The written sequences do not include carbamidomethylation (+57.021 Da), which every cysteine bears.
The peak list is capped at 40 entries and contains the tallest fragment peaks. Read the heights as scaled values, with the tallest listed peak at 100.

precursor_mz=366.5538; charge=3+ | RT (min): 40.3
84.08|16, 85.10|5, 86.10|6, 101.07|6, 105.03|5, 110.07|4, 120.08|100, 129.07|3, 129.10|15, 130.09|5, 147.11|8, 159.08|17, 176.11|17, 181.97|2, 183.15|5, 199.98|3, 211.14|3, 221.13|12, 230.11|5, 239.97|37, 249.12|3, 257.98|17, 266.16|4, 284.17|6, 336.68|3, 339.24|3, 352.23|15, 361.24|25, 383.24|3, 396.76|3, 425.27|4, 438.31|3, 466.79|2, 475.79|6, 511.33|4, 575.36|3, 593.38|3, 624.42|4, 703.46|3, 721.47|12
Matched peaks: 147.11 y1 | 284.17 y2 | 383.24 y3 | 511.33 y4 | 624.42 y5 | 721.47 y6 | 361.24 y6^2+ | 396.76 y7^2+ | 425.27 y8^2+ | 475.79 y9^2+ | 249.12 b2 | 129.10 y1-H2O | 130.09 y1-NH3 | 266.16 y2-H2O | 466.79 y9-H2O^2+ | 221.13 a2 | 101.07 internal-GA-CO | 129.07 internal-GA | 159.08 internal-TG | 183.15 internal-PL-CO | 211.14 internal-PL | 230.11 internal-TGA | 339.24 internal-PLK | 438.31 internal-PLKV | 575.36 internal-PLKVH | 84.08 imm K-NH3 | 86.10 imm L/I | 110.07 imm H | 120.08 imm F
Best hit: FTGAPLKVHK
Probability: 99%
Close rivals: nothing close
Mods: none | Formula: C52H84N14O12 | Calculated monoisotopic mass: 1096.6393 Da | Precursor error: +0.2 ppm | Neutral mass: 1096.640 Da | Order taken from the database: none

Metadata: The study covers Homo sapiens and Mus musculus. Digested with trypsin. MS instrument: Q Exactive.